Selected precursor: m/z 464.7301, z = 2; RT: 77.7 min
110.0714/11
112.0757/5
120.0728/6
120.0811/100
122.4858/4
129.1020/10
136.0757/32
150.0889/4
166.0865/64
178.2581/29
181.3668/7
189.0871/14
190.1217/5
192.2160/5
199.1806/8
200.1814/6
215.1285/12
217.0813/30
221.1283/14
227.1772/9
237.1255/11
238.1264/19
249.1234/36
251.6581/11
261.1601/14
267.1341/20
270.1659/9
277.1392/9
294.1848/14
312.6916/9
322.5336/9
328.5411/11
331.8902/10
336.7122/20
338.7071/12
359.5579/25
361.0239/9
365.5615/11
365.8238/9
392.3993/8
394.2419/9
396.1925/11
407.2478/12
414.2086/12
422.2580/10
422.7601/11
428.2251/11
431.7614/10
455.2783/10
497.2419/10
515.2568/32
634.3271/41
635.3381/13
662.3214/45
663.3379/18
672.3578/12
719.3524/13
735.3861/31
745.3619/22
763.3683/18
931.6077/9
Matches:
1. DRGVSFTF (confidence 98%)
Calculated monoisotopic mass: 927.4450 Da
Precursor mass error: +0.7 ppm
Matched intensity: 41%
Backbone bonds with an ion: 4 of 7
Measured neutral mass: 927.446 Da
Residues the ladder does not order: D1-V4
Identified fragments: 166.0865 -> y1, 267.1341 -> y2, 428.2251 -> b4, 515.2568 -> b5, 662.3214 -> b6, 763.3683 -> b7, 249.1234 -> y2-H2O, 396.1925 -> y3-H2O, 497.2419 -> b5-H2O, 745.3619 -> b7-H2O, 634.3271 -> a6, 120.0811 -> imm. F

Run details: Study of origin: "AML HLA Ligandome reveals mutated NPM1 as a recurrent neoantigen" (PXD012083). The sample was prepared from Homo sapiens. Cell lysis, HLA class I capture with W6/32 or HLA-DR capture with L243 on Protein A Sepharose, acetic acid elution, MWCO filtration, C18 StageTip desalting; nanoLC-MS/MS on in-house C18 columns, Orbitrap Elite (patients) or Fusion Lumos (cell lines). Protease treatment was omitted before the peptides were measured. Fragmentation type: HCD.